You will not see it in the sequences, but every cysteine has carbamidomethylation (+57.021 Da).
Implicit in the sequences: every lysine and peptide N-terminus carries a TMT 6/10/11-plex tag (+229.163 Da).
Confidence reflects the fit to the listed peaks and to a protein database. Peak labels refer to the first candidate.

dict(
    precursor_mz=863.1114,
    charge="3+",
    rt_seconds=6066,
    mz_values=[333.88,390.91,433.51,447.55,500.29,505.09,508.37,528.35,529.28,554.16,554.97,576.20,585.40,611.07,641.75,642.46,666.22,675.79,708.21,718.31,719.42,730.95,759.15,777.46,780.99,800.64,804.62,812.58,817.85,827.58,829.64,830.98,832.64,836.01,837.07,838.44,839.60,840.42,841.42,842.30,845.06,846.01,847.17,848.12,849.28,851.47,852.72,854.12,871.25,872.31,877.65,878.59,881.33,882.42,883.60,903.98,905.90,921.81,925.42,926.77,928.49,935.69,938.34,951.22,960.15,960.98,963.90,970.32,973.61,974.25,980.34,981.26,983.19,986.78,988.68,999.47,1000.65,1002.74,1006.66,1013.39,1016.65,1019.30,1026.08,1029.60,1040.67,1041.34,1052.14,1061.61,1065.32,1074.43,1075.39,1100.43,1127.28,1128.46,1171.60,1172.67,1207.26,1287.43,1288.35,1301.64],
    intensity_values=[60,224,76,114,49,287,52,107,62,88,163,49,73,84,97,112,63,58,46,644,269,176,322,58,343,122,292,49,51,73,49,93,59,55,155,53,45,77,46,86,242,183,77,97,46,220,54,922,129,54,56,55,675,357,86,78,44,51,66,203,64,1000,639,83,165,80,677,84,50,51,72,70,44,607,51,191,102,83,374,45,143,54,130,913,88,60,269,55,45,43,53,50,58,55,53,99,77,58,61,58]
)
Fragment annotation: 528.35: b(3); 641.75: b(13)-H2O(2+); 718.31: y(6); 719.42: y(6) isotope; 730.95: b(14)(2+); 804.62: b(15)(2+); 845.06: b(16)-H2O(2+); 854.12: b(16)(2+); 871.25: b(8); 872.31: b(8) isotope; 881.33: y(7); 882.42: y(7) isotope; 928.49: b(9); 935.69: b(17)(2+); 980.34: y(8); 986.78: y(19)(2+); 999.47: b(10); 1000.65: b(10) isotope; 1040.67: b(19)(2+); 1100.43: b(11); 1287.43: y(10)
Suggested sequence: NLASGGAAGATSLCFVYPLDFAR [firm]
Formula: C113[13C]4H180N29[15N]O34S
Precursor error: +0.8 ppm
Intensity explained: 40%
Backbone bonds with an ion: 12 of 22
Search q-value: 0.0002
Measured neutral mass: 2586.312 Da
Cleavage: one end was not made by the enzyme
Order taken from the database: N1-A3, G5-A8, S12-L13, P18-L19, D20-R23

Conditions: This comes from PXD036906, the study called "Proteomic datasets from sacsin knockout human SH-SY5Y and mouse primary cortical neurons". In terms of species, the sample is from Mus musculus. Peptides were produced with trypsin as the protease. Peptides were fragmented with CID. MS2 resolution: low (0.5 m/z tolerance).